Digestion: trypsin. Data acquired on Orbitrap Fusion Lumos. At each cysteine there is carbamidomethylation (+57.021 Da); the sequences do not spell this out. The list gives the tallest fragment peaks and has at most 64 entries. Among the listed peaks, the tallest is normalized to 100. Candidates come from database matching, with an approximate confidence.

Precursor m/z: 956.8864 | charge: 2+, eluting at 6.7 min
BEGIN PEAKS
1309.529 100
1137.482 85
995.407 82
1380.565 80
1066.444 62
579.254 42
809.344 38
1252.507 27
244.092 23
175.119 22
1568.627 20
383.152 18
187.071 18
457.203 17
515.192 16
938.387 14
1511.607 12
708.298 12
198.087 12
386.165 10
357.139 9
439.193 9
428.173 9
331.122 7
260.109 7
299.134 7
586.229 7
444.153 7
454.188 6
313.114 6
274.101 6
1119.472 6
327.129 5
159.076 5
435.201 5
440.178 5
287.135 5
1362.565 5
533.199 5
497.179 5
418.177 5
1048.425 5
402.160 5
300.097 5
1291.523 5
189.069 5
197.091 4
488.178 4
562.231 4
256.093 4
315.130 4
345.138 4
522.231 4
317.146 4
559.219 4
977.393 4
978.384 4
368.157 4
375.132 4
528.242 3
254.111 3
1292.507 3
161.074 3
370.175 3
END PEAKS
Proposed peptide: ASGEGMAGDAAGETEGSMER 0.99
PTMs: none
Chemical formula: C72H117N23O34S2
Matched intensity: 84%
Order taken from the database: A1-S2, G3-E4, M18-E19
Matched peaks: 175.119 is y(1); 435.201 is y(3); 522.231 is y(4); 579.254 is y(5); 708.298 is y(6); 809.344 is y(7); 938.387 is y(8); 995.407 is y(9); 1066.444 is y(10); 1137.482 is y(11); 1252.507 is y(12); 1309.529 is y(13); 1380.565 is y(14); 1511.607 is y(15); 1568.627 is y(16); 159.076 is b(2); 345.138 is b(4); 402.160 is b(5); 533.199 is b(6); 287.135 is y(2)-NH3; 418.177 is y(3)-NH3; 562.231 is y(5)-NH3; 977.393 is y(9)-H2O; 978.384 is y(9)-NH3; 1048.425 is y(10)-H2O; 1119.472 is y(11)-H2O; 1291.523 is y(13)-H2O; 1292.507 is y(13)-NH3; 1362.565 is y(14)-H2O; 198.087 is b(3)-H2O; 327.129 is b(4)-H2O; 515.192 is b(6)-H2O; 586.229 is b(7)-H2O; 317.146 is a(4); 161.074 is int(GM-CO); 187.071 is int(GE); 189.069 is int(GM); 244.092 is int(GEG); 256.093 is int(SGE-H2O); 274.101 is int(SGE); 315.130 is int(AGDA); 331.122 is int(SGEG); 375.132 is int(GEGM)